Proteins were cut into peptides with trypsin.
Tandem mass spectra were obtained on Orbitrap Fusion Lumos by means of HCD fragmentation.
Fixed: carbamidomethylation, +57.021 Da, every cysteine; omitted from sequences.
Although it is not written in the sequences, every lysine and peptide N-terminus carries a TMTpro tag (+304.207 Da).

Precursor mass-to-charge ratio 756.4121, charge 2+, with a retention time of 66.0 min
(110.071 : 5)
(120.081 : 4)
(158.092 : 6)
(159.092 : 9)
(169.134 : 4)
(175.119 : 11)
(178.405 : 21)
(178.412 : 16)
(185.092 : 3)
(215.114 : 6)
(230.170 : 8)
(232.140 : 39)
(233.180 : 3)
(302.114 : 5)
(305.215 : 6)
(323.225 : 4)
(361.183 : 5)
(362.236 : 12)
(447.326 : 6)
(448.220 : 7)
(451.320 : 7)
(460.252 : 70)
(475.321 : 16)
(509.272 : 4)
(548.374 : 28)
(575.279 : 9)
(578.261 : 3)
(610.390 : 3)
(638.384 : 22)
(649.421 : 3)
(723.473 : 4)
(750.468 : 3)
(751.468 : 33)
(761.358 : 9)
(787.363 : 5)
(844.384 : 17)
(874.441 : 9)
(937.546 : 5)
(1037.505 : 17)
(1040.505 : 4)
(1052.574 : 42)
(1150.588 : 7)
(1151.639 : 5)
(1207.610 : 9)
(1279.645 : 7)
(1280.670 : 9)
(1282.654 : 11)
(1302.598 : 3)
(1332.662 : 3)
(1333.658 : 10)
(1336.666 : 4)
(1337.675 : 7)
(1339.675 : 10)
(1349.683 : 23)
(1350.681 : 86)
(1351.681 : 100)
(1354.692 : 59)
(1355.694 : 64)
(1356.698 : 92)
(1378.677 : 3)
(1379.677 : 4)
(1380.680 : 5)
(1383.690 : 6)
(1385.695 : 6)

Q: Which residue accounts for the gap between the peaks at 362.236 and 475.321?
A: Spacing 113.085 -> leucine or isoleucine (L/I), residue mass 113.084.

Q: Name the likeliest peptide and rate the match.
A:
#1 GIYLWDVEGR, 99%

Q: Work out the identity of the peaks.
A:
mz,ion
175.119,y1 +R
232.140,y2 +G
361.183,y3 +E
460.252,y4 +V
575.279,y5 +D
761.358,y6 +W
874.441,y7 +L
1037.505,y8 +Y
1150.588,y9 +I
362.236,b1 +G
475.321,b2 +I
638.384,b3 +Y
751.468,b4 +L
937.546,b5 +W
1052.574,b6 +D
1151.639,b7 +V
158.092,y1-NH3
215.114,y2-NH3
447.326,a2
610.390,a3
723.473,a4
578.261,internal YLWD
159.092,imm. W
305.215,intact tag

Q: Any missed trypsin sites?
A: No missed cleavages.

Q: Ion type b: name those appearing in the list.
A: b1, b2, b3, b4, b5, b6 and b7.

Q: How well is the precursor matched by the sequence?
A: The calculated m/z comes out at 756.4125, for an error of -0.5 ppm.

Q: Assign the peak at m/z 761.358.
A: m/z 761.358: y6, the last 6 residues (WDVEGR), charge 1+.